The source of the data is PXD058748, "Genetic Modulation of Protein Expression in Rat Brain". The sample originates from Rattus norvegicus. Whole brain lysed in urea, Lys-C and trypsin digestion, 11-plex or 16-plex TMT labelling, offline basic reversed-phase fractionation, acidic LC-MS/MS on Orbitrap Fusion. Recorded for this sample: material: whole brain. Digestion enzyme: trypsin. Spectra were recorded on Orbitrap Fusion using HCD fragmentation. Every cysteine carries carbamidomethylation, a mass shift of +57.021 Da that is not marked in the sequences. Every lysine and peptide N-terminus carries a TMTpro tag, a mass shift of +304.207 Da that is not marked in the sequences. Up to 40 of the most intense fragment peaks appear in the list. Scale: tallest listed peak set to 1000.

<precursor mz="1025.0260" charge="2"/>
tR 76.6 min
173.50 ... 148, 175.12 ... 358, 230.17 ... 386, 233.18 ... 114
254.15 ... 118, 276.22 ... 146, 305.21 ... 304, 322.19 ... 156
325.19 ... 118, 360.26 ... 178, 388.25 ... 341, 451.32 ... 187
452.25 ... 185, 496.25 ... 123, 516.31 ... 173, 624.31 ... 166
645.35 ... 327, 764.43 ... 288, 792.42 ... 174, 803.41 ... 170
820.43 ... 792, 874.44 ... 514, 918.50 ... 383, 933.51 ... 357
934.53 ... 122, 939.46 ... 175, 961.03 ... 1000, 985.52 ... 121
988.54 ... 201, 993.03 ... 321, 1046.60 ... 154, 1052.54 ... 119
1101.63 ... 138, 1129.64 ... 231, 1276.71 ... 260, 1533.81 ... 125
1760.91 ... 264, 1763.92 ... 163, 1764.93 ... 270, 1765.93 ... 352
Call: M[+15.9949]QEFM[+15.9949]ILPVGASSFR (almost certain)
Modifications: oxidation on M1 and oxidation on M5
Chemical formula: C85[13C]7H146N20[15N]2O26S2
Precursor error: -1.0 ppm
Fragment ions: y_1 = 175.12, internal-PVG = 254.15, whole tag = 305.21, y_2 = 322.19, internal-PVGA = 325.19, b_1 = 452.25, y_4 = 496.25, b_2-64 = 516.31, y_6 = 624.31, b_3-64 = 645.35, b_4-64 = 792.42, y_8-17 = 803.41, y_8 = 820.43, y_9 = 933.51, b_5-64 = 939.46, p-64(2+) = 993.03, y_10 = 1046.60, b_6-64 = 1052.54, y_11-64 = 1129.64, y_12-64 = 1276.71, y_14-64 = 1533.81